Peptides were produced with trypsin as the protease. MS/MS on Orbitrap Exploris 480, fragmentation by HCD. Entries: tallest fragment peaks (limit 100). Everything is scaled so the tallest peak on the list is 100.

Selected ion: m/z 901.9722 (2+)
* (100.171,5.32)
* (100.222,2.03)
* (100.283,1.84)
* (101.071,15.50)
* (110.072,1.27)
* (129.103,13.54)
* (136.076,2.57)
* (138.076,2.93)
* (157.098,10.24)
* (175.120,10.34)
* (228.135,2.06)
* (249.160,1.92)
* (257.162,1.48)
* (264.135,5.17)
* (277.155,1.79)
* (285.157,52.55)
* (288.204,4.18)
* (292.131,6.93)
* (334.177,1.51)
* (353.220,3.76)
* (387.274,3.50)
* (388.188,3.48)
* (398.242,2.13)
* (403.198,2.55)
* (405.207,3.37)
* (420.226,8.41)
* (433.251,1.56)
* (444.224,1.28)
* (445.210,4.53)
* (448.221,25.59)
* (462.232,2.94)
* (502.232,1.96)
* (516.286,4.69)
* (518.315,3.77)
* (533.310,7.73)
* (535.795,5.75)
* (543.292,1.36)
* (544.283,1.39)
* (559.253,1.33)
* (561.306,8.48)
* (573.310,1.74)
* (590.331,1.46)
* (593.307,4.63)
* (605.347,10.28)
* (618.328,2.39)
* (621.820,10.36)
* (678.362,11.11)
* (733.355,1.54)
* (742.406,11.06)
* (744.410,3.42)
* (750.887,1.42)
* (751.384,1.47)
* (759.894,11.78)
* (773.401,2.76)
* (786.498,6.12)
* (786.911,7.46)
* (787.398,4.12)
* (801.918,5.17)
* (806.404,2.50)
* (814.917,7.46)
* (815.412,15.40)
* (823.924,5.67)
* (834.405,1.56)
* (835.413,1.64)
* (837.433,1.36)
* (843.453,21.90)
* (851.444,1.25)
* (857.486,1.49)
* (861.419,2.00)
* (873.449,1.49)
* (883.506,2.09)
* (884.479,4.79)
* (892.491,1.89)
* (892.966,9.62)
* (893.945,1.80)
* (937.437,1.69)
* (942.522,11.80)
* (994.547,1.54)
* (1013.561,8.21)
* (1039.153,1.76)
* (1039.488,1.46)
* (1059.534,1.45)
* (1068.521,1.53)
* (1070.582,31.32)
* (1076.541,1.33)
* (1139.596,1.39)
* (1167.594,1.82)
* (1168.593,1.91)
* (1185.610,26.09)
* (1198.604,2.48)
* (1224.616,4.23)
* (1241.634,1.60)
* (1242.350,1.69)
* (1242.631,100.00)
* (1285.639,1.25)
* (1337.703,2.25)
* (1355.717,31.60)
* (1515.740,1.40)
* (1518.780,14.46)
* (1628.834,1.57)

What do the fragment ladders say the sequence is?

A precursor at m/z 901.9722 with charge 2+ means a neutral mass of 1801.930 Da.

Reading the y ions from the C-terminus, with water plus a proton (19.018) as the start:
y1 175.120: +156.102 = R
y2 288.204: +113.084 = L/I
y3 387.274: +99.070 = V
y4 518.315: +131.041 = M
y5 605.347: +87.032 = S
y6 742.406: +137.059 = H
y7 843.453: +101.047 = T
y8 942.522: +99.069 = V
y9 1013.561: +71.039 = A
y10 1070.582: +57.021 = G
y11 1185.610: +115.028 = possibly D
y12 1242.631: +57.021 = G
y13 1355.717: +113.086 = L/I
y14 1518.780: +163.063 = Y
MH+ - last y ion: 284.16 = a gap that could be Q + R

The b series goes from the N-terminus, and its starting value is a proton (1.007):
b(n) 157.098: +156.091 = a gap that could be R, or G + V
b(n) 285.157: +128.059 = Q
b(n) 448.221: +163.064 = Y
b(n) 561.306: +113.085 = L/I
b(n) 618.328: +57.022 = G
b(n) 733.355: +115.027 = possibly D
b(n) 861.419: +128.064 = a gap that could be Q, or A + G
b(n) 1515.740: +654.321 = a gap, left open
From: last b ion; to: whole peptide (MH+ - H2O); difference: 269.19 = a gap that could be L/I + R

From these steps alone: [gap 156.091]QYLG[gap 115.027]GAVTHSMVLR. Any L could be I.

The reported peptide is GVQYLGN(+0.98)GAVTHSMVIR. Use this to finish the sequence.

- GV: calculated 156.090, observed 156.091
- N(+0.98): calculated 115.027, observed 115.027
Its calculated mass is 1801.915 Da, and the precursor gives 1801.930.

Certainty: 99%
Peaks accounted for:
  101.071 Imm-Q
  110.072 Imm-H
  129.103 a2
  136.076 Imm-Y
  157.098 b2
  175.120 y1
  228.135 VQ internal
  249.160 YL-28 internal
  257.162 a3
  264.135 QY-28 internal
  277.155 YL internal
  285.157 b3
  288.204 y2
  292.131 QY internal
  334.177 YLG internal
  387.274 y3
  420.226 a4
  448.221 b4
  518.315 y4
  533.310 a5
  535.795 y10^2
  543.292 b5-18
  544.283 b5-17
  561.306 b5
  590.331 a6
  593.307 y11^2
  605.347 y5
  618.328 b6
  621.820 y12^2
  678.362 y13^2
  733.355 b7
  742.406 y6
  750.887 y14-18^2
  751.384 y14-17^2
  759.894 y14^2
  806.404 b16-17^2
  814.917 b16^2
  815.412 y15-17^2
  823.924 y15^2
  843.453 y7
  861.419 b9
  892.966 precursor-18^2
  942.522 y8
  1013.561 y9
  1070.582 y10
  1167.594 y11-18
  1168.593 y11-17
  1185.610 y11
  1224.616 y12-18
  1242.631 y12
  1337.703 y13-18
  1355.717 y13
  1515.740 b15
  1518.780 y14